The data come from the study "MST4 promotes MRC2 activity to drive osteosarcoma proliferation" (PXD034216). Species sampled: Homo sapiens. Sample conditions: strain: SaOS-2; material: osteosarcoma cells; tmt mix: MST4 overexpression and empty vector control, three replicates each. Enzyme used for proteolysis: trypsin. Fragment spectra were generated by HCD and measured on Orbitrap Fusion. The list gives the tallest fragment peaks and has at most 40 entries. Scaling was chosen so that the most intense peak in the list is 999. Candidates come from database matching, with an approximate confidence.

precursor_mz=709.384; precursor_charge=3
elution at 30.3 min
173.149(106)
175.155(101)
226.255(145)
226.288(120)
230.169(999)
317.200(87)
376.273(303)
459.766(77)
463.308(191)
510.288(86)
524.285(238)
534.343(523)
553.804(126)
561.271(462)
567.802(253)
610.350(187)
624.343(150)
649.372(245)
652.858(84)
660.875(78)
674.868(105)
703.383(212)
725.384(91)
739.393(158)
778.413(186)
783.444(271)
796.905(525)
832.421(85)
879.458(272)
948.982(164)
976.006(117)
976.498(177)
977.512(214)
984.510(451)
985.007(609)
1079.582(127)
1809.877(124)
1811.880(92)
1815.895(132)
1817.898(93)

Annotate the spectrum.
y_1 +K[TMT6plex] at 376.27, y_2 +S at 463.31, y_3 +A at 534.34, y_4 +D at 649.37, y_5 +E at 778.41, y_6 +T at 879.46, y_8 +SL at 1079.58, y_10(2+) +K[TMT6plex]E at 783.44, b_1 +[TMT6plex]-S at 317.20, b_3 +ED at 561.27, b_4(2+) +K[TMT6plex] at 459.77, b_5(2+) +E at 524.29, b_6(2+) +S at 567.80, b_7(2+) +L at 624.34, b_8(2+) +T at 674.87, b_9(2+) +E at 739.39, b_10(2+) +D at 796.91, b_11(2+) +A at 832.42, precursor-18(3+) at 703.38, tag ion at 230.17

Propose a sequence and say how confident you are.
[TMT6plex]-SEDK[TMT6plex]ESLTEDASK[TMT6plex]
Estimated probability: 0.99

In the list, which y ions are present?
y1, y2, y3, y4, y5, y6, y8 and y10.

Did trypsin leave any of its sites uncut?
1 in total, after K4.